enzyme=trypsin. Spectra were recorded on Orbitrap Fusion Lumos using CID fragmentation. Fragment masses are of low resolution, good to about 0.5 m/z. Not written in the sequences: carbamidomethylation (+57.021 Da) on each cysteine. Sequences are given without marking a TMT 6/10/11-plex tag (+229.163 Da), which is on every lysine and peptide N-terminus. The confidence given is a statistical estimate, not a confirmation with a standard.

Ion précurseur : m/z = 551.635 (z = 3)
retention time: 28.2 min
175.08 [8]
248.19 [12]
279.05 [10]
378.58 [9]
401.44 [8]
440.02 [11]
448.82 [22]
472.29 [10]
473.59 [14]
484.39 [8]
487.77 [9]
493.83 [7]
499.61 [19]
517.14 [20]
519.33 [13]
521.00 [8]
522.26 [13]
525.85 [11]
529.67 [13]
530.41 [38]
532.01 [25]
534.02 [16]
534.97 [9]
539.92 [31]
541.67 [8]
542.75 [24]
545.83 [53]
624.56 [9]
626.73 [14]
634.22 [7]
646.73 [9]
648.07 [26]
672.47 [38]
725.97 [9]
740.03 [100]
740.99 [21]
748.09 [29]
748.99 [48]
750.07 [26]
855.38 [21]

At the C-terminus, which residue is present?
Arginine, R.

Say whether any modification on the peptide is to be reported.
None.

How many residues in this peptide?
The peptide has 12 residues.

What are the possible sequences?
ELLSHSAERPER - 99%

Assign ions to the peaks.
mz,ion
740.03,b11^2+
545.83,precursor-H2O^3+
672.47,b4
539.92,b8-H2O^2+
648.07,y11^2+
448.82,b6^2+
626.73,b9^2+
440.02,b6-H2O^2+
472.29,b2
484.39,b7^2+
175.08,y1
401.44,y3
493.83,b11^3+

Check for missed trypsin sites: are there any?
No, none.

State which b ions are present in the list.
b2, b4, b6, b7, b9 and b11.